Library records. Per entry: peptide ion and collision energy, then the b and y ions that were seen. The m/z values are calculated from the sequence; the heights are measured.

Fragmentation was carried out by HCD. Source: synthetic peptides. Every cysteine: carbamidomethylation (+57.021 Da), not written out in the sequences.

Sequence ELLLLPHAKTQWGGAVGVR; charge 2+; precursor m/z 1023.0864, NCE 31
175.119 Th / 4 [y1+]; 243.134 Th / 26 [b2+]; 331.209 Th / 2 [y3+]
356.218 Th / 75 [b3+]; 469.302 Th / 40 [b4+]; 582.386 Th / 8 [b5+]
615.357 Th / 8 [y7+]; 683.871 Th / 17 [y13++]; 732.397 Th / 100 [y14++]
788.939 Th / 15 [y15++]; 801.437 Th / 8 [y8+]; 845.481 Th / 4 [y16++]
887.535 Th / 3 [b8+]; 902.023 Th / 3 [y17++]; 929.495 Th / 4 [y9+]
1030.543 Th / 19 [y10+]; 1158.638 Th / 18 [y11+]; 1229.675 Th / 19 [y12+]
1463.787 Th / 81 [y14+]; 1576.871 Th / 3 [y15+]

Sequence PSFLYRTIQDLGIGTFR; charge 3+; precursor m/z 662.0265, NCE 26
175.119 Th / 3 [y1+]; 185.092 Th / 35 [b2+]; 297.174 Th / 2 [y5++]
322.187 Th / 2 [y2+]; 325.685 Th / 1 [y6++]; 332.160 Th / 17 [b3+]
382.227 Th / 3 [y7++]; 382.708 Th / 2 [b6++]; 423.235 Th / 4 [y3+]
433.232 Th / 6 [b7++]; 445.245 Th / 9 [b4+]; 480.257 Th / 37 [y4+]
489.774 Th / 9 [b8++]; 503.769 Th / 3 [y9++]; 553.803 Th / 14 [b9++]
593.341 Th / 13 [y5+]; 608.308 Th / 2 [b5+]; 611.317 Th / 57 [b10++]
650.362 Th / 69 [y6+]; 667.859 Th / 10 [b11++]; 688.886 Th / 12 [y12++]
696.370 Th / 13 [b12++]; 752.912 Th / 4 [b13++]; 763.446 Th / 21 [y7+]
770.418 Th / 48 [y13++]; 781.422 Th / 1 [b14++]; 826.960 Th / 43 [y14++]
831.946 Th / 1 [b15++]; 865.457 Th / 4 [b7+]; 878.473 Th / 20 [y8+]
900.494 Th / 99 [y15++]; 905.480 Th / 1 [b16++]; 944.010 Th / 100 [y16++]
978.541 Th / 6 [b8+]; 1006.532 Th / 12 [y9+]; 1106.599 Th / 2 [b9+]
1119.616 Th / 1 [y10+]; 1220.663 Th / 1 [y11+]; 1221.626 Th / 8 [b10+]
1334.710 Th / 1 [b11+]; 1391.732 Th / 3 [b12+]

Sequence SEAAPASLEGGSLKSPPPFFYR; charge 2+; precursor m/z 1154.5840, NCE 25
175.119 Th / 8 [y1+]; 217.082 Th / 4 [b2+]; 288.119 Th / 23 [b3+]
338.182 Th / 5 [y2+]; 359.156 Th / 10 [b4+]; 456.209 Th / 2 [b5+]
485.251 Th / 5 [y3+]; 527.246 Th / 4 [b6+]; 614.278 Th / 6 [b7+]
727.362 Th / 6 [b8+]; 729.372 Th / 5 [y5+]; 791.407 Th / 2 [y14++]
826.425 Th / 12 [y6+]; 847.949 Th / 4 [y15++]; 856.405 Th / 10 [b9+]
891.465 Th / 7 [y16++]; 913.426 Th / 3 [b10+]; 923.477 Th / 100 [y7+]
970.448 Th / 4 [b11+]; 975.510 Th / 84 [y18++]; 1010.509 Th / 45 [y8+]
1011.028 Th / 18 [y19++]; 1046.547 Th / 19 [y20++]; 1057.480 Th / 4 [b12+]
1138.604 Th / 15 [y9+]; 1170.564 Th / 7 [b13+]; 1251.688 Th / 5 [y10+]
1298.659 Th / 10 [b14+]; 1338.720 Th / 4 [y11+]; 1385.691 Th / 45 [b15+]
1395.742 Th / 5 [y12+]; 1452.763 Th / 18 [y13+]; 1482.743 Th / 3 [b16+]
1581.806 Th / 10 [y14+]; 1694.890 Th / 4 [y15+]; 1781.922 Th / 2 [y16+]
1950.012 Th / 4 [y18+]

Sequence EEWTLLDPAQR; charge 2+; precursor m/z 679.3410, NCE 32
175.119 Th / 8 [y1+]; 259.092 Th / 12 [b2+]; 303.178 Th / 1 [y2+]
374.215 Th / 1 [y3+]; 445.172 Th / 3 [b3+]; 471.267 Th / 100 [y4+]
546.219 Th / 5 [b4+]; 586.294 Th / 27 [y5+]; 659.304 Th / 5 [b5+]
699.378 Th / 32 [y6+]; 772.388 Th / 2 [b6+]; 812.462 Th / 29 [y7+]
913.510 Th / 26 [y8+]; 1099.589 Th / 9 [y9+]

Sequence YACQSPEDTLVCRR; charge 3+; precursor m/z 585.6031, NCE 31
175.119 Th / 4 [y1+]; 235.108 Th / 19 [b2+]; 295.663 Th / 1 [y4++]
395.138 Th / 11 [b3+]; 402.729 Th / 24 [y6++]; 460.243 Th / 6 [y7++]
491.251 Th / 1 [y3+]; 523.197 Th / 1 [b4+]; 524.764 Th / 2 [y8++]
573.290 Th / 52 [y9++]; 590.319 Th / 1 [y4+]; 610.229 Th / 1 [b5+]
616.806 Th / 83 [y10++]; 680.836 Th / 43 [y11++]; 703.403 Th / 1 [y5+]
760.851 Th / 100 [y12++]; 796.369 Th / 54 [y13++]; 804.451 Th / 7 [y6+]
919.478 Th / 1 [y7+]; 1145.573 Th / 1 [y9+]

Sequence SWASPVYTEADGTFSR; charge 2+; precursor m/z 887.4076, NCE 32
175.119 Th / 6 [y1+]; 262.151 Th / 4 [y2+]; 274.119 Th / 98 [b2+]
345.156 Th / 41 [b3+]; 409.219 Th / 5 [y3+]; 432.188 Th / 13 [b4+]
441.701 Th / 1 [y8++]; 510.267 Th / 2 [y4+]; 529.241 Th / 2 [b5+]
567.289 Th / 62 [y5+]; 573.757 Th / 1 [y10++]; 628.309 Th / 3 [b6+]
671.817 Th / 15 [y12++]; 682.315 Th / 12 [y6+]; 715.333 Th / 3 [y13++]
753.353 Th / 23 [y7+]; 882.395 Th / 22 [y8+]; 983.443 Th / 46 [y9+]
1146.506 Th / 60 [y10+]; 1245.575 Th / 15 [y11+]; 1342.627 Th / 100 [y12+]
1429.659 Th / 26 [y13+]; 1500.697 Th / 24 [y14+]